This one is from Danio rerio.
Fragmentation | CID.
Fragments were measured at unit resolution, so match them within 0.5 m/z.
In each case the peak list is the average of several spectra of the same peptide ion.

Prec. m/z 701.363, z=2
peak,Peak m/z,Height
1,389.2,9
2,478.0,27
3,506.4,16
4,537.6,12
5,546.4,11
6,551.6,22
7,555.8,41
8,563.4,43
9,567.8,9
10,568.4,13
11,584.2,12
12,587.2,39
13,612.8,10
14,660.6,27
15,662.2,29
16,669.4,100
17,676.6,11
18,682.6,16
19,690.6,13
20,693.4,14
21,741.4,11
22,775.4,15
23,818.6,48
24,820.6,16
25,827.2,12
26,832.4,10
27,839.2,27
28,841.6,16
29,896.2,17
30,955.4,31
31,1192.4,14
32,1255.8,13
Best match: LDAM[+15.9949]HGVVGPYVK 99%
Modifications: oxidation on M4
Monoisotopic mass: 1400.7122 Da
Share of listed intensity explained: 42%
Bonds covered: 8 of 12
What each peak is: 818.6 (y8), 563.4 (y5), 587.2 (y11^2), 955.4 (y9), 662.2 (y6), 839.2 (b8), 551.6 (y10^2), 896.2 (b9), 506.4 (y4), 1255.8 (b12), 584.2 (b5)